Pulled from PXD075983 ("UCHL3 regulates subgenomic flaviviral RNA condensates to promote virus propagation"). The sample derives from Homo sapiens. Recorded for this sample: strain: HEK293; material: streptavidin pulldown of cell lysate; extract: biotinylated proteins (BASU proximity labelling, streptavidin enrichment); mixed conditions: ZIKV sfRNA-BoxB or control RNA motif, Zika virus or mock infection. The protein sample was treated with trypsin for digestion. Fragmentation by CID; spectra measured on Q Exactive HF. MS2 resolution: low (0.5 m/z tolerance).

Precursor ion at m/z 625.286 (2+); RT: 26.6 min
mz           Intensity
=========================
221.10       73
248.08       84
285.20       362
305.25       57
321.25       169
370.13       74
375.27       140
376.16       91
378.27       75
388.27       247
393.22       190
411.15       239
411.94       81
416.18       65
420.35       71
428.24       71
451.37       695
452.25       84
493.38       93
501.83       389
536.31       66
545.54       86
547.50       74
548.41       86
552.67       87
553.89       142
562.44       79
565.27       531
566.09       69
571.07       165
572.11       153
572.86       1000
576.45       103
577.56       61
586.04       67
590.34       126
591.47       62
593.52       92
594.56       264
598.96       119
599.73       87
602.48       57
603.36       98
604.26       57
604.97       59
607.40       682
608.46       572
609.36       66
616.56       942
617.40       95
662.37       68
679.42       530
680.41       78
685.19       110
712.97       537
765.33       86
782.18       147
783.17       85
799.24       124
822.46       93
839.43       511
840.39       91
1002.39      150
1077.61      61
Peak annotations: 451.37 [y1 +K[TMTpro]], 565.27 [y2 +N], 679.42 [y3 +N], 839.43 [y4 +C[Carbamidomethyl]], 420.35 [y4++], 1002.39 [y5 +Y], 501.83 [y5++], 545.54 [y6++ +S], 248.08 [b2 +C[Carbamidomethyl]S], 411.15 [b3 +Y], 571.07 [b4 +C[Carbamidomethyl]], 685.19 [b5 +N], 799.24 [b6 +N], 548.41 [y2-NH3], 662.37 [y3-NH3], 536.31 [y6-H2O++], 393.22 [b3-H2O], 782.18 [b6-NH3], 616.56 [p-H2O++], 452.25 [y1 13C], 566.09 [y2 13C], 680.41 [y3 13C], 783.17 [b6-NH3 13C], 840.39 [y4 13C]
Best hit: C[Carbamidomethyl]SYC[Carbamidomethyl]NNK[TMTpro] 99%
Modified residues: carbamidomethylation on C1, carbamidomethylation on C4 and a TMTpro tag on K7 | Molecular formula: C44[13C]7H81N13[15N]2O17S2 | Calculated mass: 1248.5552 Da | Intensity explained: 46% | Backbone bonds with an ion: 6 of 6 | From protein: LIM domain and actin-binding protein 1 (LIMA1, Q9UHB6) | Neutral mass: 1248.557 Da